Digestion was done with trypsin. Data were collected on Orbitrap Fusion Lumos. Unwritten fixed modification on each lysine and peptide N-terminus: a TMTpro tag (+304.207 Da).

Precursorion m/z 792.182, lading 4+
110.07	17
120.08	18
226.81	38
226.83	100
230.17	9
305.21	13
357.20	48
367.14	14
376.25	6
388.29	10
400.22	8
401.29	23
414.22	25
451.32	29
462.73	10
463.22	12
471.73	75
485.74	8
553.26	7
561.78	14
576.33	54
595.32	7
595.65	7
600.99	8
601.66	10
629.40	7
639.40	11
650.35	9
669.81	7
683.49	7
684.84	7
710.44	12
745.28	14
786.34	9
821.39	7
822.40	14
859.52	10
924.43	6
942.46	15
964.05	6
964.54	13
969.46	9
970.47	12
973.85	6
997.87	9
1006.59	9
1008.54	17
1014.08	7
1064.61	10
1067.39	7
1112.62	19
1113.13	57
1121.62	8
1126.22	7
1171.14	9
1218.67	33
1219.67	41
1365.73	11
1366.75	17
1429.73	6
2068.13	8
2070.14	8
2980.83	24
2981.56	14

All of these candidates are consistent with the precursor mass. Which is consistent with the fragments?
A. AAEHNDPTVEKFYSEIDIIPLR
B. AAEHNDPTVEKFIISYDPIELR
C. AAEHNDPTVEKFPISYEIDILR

C, sequence AAEHNDPTVEKFPISYEIDILR. b and y ions that find a matching peak: 13 for A, 13 for B and 17 for C.

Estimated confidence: 0.99
Fragment ions: 110.07 = imm(H); 120.08 = imm(F); 305.21 = cleaved tag; 357.20 = b4²⁺; 367.14 = internal HND; 376.25 = b1; 401.29 = y3; 414.22 = b5²⁺; 462.73 = b6-H2O²⁺; 463.22 = b6-NH3²⁺; 471.73 = b6²⁺; 561.78 = b8-H2O²⁺; 576.33 = b3; 600.99 = b11³⁺; 629.40 = y5; 684.84 = b10²⁺; 859.52 = internal PTVEK; 942.46 = b6; 964.05 = y13²⁺; 997.87 = b21³⁺; 1006.59 = internal PTVEKF; 1008.54 = y8; 1112.62 = y16²⁺; 1121.62 = y9; 1218.67 = y10; 1219.67 = y10 M+1; 1365.73 = y11